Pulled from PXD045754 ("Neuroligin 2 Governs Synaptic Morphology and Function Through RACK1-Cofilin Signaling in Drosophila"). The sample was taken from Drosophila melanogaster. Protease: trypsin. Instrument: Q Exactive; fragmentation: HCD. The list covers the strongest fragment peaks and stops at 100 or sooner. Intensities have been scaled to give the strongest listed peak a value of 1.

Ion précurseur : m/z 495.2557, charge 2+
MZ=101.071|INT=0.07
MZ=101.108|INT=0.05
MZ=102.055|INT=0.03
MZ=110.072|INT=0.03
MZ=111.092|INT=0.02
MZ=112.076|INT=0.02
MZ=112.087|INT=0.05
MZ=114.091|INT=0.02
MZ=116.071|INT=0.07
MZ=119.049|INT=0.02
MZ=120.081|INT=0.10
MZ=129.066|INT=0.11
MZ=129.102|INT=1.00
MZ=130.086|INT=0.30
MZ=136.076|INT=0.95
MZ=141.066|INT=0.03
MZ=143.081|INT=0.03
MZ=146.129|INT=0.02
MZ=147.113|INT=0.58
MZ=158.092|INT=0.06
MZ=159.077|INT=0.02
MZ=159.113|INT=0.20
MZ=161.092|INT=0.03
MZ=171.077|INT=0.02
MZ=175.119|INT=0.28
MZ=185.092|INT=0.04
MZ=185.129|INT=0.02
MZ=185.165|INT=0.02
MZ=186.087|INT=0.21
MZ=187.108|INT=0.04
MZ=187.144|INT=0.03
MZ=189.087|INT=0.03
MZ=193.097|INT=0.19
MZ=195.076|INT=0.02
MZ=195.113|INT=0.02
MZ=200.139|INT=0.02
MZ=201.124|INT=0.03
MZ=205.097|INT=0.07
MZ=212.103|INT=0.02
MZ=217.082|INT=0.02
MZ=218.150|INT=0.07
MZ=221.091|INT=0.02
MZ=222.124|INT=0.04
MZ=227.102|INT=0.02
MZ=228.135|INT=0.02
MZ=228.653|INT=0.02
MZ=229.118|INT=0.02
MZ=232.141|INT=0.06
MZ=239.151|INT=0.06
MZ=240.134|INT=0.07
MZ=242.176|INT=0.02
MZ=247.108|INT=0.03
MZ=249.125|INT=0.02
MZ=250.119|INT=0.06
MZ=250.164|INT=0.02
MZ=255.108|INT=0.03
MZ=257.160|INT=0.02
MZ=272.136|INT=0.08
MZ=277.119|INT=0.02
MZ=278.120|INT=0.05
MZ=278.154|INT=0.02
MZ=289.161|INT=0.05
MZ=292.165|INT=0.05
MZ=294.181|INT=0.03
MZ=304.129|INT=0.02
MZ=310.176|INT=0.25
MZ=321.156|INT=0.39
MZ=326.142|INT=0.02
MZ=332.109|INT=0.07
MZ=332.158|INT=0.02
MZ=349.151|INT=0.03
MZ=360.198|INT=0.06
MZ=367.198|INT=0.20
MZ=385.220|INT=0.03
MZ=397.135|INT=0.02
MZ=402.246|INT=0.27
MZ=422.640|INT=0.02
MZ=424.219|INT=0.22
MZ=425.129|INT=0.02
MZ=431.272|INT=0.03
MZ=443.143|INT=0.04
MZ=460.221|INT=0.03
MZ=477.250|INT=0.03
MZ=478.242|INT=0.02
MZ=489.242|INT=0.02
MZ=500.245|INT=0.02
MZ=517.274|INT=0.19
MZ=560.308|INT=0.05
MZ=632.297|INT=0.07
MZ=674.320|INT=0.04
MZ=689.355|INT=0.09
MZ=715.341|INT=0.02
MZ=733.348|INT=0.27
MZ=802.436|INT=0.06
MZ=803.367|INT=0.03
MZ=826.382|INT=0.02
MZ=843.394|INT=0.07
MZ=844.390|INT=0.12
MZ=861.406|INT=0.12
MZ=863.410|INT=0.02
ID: KQTDDLNR
Posterior probability: 99%
Close rivals: nothing close
Mods: none | Calculated mass: 988.4938 Da | Bonds covered: 7 of 7 | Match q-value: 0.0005 | Source protein: Fatty acid synthase (FASN2, M9PB21) | Taxon: Drosophila melanogaster | Order not fixed by the main ion series: none
Ions assigned:
- imm(Q), 101.071
- a1+, 101.108
- imm(R-NH3), 112.087
- y1-NH3+, 158.092
- y1+, 175.119
- b2-H2O+, 239.151
- b2-NH3+, 240.134
- b2+, 257.160
- y2-NH3+, 272.136
- y2+, 289.161
- internal TDD, 332.109
- y3-NH3+, 385.220
- y3+, 402.246
- y4-NH3+, 500.245
- y4+, 517.274
- y5+, 632.297
- y6-H2O+, 715.341
- y6+, 733.348
- y7-H2O+, 843.394
- y7+, 861.406